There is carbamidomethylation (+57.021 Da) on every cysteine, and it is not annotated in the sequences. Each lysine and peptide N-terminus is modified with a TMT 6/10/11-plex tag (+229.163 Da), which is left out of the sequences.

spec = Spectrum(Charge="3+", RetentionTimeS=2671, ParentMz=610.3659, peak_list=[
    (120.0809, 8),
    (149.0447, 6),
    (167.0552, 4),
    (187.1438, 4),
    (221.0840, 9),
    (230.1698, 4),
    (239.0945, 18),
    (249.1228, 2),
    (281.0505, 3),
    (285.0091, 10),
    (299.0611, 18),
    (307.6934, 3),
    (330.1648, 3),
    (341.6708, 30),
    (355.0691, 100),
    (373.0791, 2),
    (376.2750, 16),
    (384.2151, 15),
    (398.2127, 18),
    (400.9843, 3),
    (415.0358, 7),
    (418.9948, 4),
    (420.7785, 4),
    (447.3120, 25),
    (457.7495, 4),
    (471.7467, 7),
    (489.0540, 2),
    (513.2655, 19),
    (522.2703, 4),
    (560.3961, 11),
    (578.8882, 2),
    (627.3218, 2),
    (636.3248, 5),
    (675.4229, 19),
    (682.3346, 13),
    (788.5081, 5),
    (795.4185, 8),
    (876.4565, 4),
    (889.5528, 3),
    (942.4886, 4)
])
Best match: RVEILIGPELYAAR, good
PTMs: only the fixed ones; Chemical formula: C81[13C]4H142N21[15N]O22; Matched intensity: 8%; Cleavages seen: 4 of 13; Measured neutral mass: 1828.076 Da; Residues the ladder does not order: R1-E3, G7-L10, Y11-R14
Assignments: 675.4229 = b10(2+), 420.7785 = b5(2+), 230.1698 = tag ion, 876.4565 = y8, 307.6934 = b3(2+)
Further peaks fit a co-eluting peptide: AHEDIFTLDLAK, 3+, precursor 611.02. Ions: 376.2750 = y1, 447.3120 = y2, 560.3961 = y3, 682.3346 = b4, 788.5081 = y5, 795.4185 = b5, 889.5528 = y6, 942.4886 = b6

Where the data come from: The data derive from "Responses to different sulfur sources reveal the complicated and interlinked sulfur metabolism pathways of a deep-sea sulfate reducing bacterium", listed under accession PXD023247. Species of origin: Oceanidesulfovibrio marinus. The sample: run type: fraction series; strain: CS1; material: cells. The protease here was trypsin. Fragmentation was carried out by HCD, with Q Exactive Plus as the instrument.